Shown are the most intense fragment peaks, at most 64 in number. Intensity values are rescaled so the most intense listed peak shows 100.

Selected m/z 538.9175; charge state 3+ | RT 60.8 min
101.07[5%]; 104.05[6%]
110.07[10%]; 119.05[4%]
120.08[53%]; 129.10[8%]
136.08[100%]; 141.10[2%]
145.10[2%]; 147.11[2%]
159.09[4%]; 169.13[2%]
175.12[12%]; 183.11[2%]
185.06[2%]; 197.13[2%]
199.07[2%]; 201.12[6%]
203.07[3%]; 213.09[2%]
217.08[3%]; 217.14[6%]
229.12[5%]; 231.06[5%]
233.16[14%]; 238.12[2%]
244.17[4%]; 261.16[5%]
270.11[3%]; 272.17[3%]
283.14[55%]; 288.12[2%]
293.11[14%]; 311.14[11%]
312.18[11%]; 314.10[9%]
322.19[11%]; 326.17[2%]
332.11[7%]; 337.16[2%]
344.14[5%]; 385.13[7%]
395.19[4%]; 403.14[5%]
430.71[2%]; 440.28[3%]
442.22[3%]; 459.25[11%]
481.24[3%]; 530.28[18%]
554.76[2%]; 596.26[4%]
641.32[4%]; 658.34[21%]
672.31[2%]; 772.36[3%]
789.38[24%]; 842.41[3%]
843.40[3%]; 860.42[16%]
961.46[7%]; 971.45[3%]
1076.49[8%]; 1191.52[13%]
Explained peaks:
175.12	y1
322.19	y2
459.25	y3
530.28	y4
658.34	y5
789.38	y6
395.19	y6 2+
860.42	y7
430.71	y7 2+
961.46	y8
481.24	y8 2+
1076.49	y9
1191.52	y10
596.26	y10 2+
311.14	b2
442.22	y3-NH3
641.32	y5-NH3
772.36	y6-NH3
283.14	a2
199.07	internal DT-H2O
201.12	internal ID-CO
203.07	internal DD-CO
217.08	internal DT
229.12	internal ID
231.06	internal DD
233.16	internal FI-CO
261.16	internal FI
270.11	internal DTA-H2O
288.12	internal DTA
314.10	internal DDT-H2O
332.11	internal DDT
344.14	internal IDD
403.14	internal DDTA
101.07	immonium Q
104.05	immonium M
110.07	immonium H
120.08	immonium F
136.08	immonium Y
Matches: {"YFIDDTAMQAHFR": "high"}
Modifications: none | Elemental formula: C73H103N19O21S | Calculated mass: 1613.7297 Da | Precursor error: +0.6 ppm | Bond coverage: 11 of 12 | Protein match: Zinc finger protein 593 homolog (CG3224, Q9W3Y0) | Location: 67-79

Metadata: The sample material stems from Drosophila melanogaster. Digestion of the proteins employed trypsin. Recorded with HCD fragmentation (instrument: Q Exactive).